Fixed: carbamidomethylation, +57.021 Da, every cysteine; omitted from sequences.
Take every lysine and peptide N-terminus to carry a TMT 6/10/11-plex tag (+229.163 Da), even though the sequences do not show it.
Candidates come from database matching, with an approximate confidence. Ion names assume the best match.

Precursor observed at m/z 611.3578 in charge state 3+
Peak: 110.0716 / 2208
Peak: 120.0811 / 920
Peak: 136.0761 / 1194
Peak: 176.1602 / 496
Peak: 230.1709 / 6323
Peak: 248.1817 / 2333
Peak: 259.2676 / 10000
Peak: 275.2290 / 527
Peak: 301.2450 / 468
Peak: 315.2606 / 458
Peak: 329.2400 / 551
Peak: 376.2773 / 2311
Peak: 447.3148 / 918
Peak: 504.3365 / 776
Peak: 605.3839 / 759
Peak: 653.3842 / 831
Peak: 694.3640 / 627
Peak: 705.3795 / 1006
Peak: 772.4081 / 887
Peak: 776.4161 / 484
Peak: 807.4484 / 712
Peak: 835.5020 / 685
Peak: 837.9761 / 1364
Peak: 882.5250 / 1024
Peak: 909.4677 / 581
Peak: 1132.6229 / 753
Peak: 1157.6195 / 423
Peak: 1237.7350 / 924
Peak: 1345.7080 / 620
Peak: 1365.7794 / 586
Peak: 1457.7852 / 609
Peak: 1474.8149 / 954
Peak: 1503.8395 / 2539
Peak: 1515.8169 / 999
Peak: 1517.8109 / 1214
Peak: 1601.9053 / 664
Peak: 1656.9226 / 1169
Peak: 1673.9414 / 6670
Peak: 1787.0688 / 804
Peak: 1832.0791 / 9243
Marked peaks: -
Putative peptide: not identified
Observed mass: 1831.052 Da

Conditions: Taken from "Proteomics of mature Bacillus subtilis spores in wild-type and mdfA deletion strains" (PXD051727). Sample source (organism): Bacillus subtilis PY79. Sample conditions: strain: PY79; material: mature spores; extract: high pH reversed-phase peptide fraction; fraction: 6. Digestion: trypsin. MS used: Orbitrap Fusion.